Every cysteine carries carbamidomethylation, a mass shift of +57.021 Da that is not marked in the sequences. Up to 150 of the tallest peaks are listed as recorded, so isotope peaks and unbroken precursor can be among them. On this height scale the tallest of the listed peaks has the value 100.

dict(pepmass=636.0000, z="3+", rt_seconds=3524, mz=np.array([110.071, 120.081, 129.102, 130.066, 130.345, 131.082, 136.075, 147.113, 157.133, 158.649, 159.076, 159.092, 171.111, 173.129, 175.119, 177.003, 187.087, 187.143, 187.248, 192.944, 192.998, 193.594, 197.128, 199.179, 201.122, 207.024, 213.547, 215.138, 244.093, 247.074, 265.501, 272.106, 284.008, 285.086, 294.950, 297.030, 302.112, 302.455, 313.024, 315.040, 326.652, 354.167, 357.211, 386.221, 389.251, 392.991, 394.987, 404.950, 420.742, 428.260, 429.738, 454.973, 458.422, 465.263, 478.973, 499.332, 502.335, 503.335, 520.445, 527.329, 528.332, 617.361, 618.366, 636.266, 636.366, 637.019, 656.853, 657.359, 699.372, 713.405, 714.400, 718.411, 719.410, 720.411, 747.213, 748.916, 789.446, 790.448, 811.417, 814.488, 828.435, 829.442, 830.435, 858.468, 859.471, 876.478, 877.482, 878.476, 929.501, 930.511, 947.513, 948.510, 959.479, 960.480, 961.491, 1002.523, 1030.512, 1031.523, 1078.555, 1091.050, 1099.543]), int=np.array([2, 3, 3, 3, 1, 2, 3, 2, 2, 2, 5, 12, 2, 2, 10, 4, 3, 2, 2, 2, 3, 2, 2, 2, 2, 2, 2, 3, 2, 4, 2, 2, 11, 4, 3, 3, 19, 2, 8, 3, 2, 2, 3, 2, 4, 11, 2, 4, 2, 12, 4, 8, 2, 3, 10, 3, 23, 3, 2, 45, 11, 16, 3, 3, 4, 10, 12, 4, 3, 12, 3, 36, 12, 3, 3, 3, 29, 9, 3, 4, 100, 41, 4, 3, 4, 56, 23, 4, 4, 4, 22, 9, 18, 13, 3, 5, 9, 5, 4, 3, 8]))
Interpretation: RSIAVWDMASATDITLR (99%)
Modifications: none; Molecular formula: C82H136N24O26S; Intensity explained: 76%; Cleavages seen: 12 of 16; Protein's organism: Homo sapiens; Residues the ladder does not order: R1-A4, T15-L16
Fragment assignments:
ion	m/z
b(7)	828.435
y(8)	876.478
b(5)	527.329
b(7)+i	829.442
y(6)	718.411
y(7)	789.446
y(4)	502.335
y(8)+i	877.482
y(9)	947.513
WD internal	302.112
b(8)	959.479
y(5)	617.361
b(8)+i	960.480
b(4)	428.260
y(6)+i	719.410
imm. W	159.092
b(6)	713.405
b(5)+i	528.332
y(1)	175.119
y(7)+i	790.448
y(9)+i	948.510
b(9)	1030.512
b(10)-H2O	1099.543
b(9)+i	1031.523
AS internal	159.076
a(9)	1002.523
y(10)	1078.555
DM internal	247.074
y(9)-H2O	929.501
y(3)	389.251
y(8)-H2O^2	429.738
y(9)-H2O+i	930.511
a(5)	499.332
y(6)+2i	720.411
b(8)+2i	961.491
y(8)-H2O	858.468
b(7)-NH3	811.417
y(5)+i	618.366
b(6)^2	357.211
y(4)+i	503.335
IT internal	215.138
IT-H2O internal	197.128
y(7)-H2O^2	386.221
SI-CO internal	173.129
AS-CO internal	131.082
SI internal	201.122
IT-CO internal	187.143
AV internal	171.111

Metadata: Sample: Homo sapiens. Precursor fragmentation: HCD.